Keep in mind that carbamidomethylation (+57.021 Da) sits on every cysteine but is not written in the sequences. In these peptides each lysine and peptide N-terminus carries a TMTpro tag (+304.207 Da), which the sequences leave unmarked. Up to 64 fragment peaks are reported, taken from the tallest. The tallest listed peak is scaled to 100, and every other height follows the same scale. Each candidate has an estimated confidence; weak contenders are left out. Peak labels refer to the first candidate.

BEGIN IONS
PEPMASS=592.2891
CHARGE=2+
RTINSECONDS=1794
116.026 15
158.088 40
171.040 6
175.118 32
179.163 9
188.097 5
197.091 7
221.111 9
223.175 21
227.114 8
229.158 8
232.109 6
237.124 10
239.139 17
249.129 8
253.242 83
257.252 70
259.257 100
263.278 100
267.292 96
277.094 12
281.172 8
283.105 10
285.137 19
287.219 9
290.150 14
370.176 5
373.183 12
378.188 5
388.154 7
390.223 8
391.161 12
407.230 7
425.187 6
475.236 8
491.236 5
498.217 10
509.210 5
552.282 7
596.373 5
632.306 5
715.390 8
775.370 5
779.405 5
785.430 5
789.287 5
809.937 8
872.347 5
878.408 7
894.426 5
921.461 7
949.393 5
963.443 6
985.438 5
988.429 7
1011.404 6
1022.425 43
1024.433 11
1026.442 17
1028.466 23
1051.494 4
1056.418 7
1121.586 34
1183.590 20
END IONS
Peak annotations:
y1: 175.12
y2: 290.15
y3-NH3: 388.15
b2: 552.28
y6: 632.31
b5: 779.41
b6: 894.43
Ranked matches: {"SCVGADDR": 0.45}
Precursor neutral mass: 1182.564 Da

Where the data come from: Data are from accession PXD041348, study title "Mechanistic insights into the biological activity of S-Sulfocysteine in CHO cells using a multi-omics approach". The sample comes from Cricetulus griseus. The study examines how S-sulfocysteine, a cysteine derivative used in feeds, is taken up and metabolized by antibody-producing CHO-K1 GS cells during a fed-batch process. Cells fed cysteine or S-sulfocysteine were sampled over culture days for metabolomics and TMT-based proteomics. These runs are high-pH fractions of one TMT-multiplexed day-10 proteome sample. Sample conditions: run type: fraction series; strain: CHO-K1 GS; material: cells; extract: tryptic peptides, high pH reversed-phase fraction; fraction: fraction 1. The proteins underwent trypsin digestion. Acquired on timsTOF Pro.